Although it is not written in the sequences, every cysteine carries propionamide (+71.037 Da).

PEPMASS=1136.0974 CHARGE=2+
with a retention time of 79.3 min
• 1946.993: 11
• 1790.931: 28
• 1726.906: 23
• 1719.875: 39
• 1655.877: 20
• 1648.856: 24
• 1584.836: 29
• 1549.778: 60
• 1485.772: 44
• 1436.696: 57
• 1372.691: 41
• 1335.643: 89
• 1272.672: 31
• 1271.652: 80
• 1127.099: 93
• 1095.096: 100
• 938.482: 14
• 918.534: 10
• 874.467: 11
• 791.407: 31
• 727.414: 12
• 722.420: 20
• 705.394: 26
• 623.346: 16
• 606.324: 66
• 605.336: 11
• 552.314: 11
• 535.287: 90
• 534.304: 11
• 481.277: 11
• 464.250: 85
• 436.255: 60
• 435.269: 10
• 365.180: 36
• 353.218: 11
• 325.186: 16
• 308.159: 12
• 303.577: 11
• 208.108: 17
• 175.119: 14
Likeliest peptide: QPVGVAAVITPWNFPSAM(ox)ITR
Confidence in the match: 0.99
PTMs: oxidation on M18; Molecular formula: C104H163N27O28S; Theoretical neutral mass: 2270.1882 Da; Mass error: -3.5 ppm; Intensity explained: 77%; Cleavages seen: 10 of 20; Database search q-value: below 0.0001; Protein: Succinate-semialdehyde dehydrogenase (ALDH5A1, A0AAA9TXM1); Measured neutral mass: 2270.180 Da; Order not shown by the fragments: Q1-V3, G4-V5, P11-N13, P15-T20
Peaks accounted for: y1 (175.119) | b2-H2O (208.108) | b3-NH3 (308.159) | b3 (325.186) | int. PVGV (353.218) | b4-NH3 (365.180) | b5-NH3 (464.250) | b5 (481.277) | b6-H2O (534.304) | b6-NH3 (535.287) | b6 (552.314) | b7-H2O (605.336) | b7-NH3 (606.324) | b7 (623.346) | b8-NH3 (705.394) | b8 (722.420) | y7-CH4SO (727.414) | y7 (791.407) | b10-H2O (918.534) | y8 (938.482) | precursor-H2O(2+) (1127.099) | y11-CH4SO (1271.652) | y11 (1335.643) | y12-CH4SO (1372.691) | y12 (1436.696) | y13 (1549.778) | y14 (1648.856) | y15-CH4SO (1655.877) | y15 (1719.875) | y16 (1790.931) | y18 (1946.993)

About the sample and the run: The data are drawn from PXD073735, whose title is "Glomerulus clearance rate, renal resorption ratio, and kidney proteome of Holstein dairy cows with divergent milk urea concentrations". The sample was sourced from Bos taurus. Sample details: strain: German Holstein; material: kidney cortex and medulla; medium: total mixed ration, 15% crude protein. The peptides result from digestion with trypsin. What were the spectra measured on? Q Exactive HF.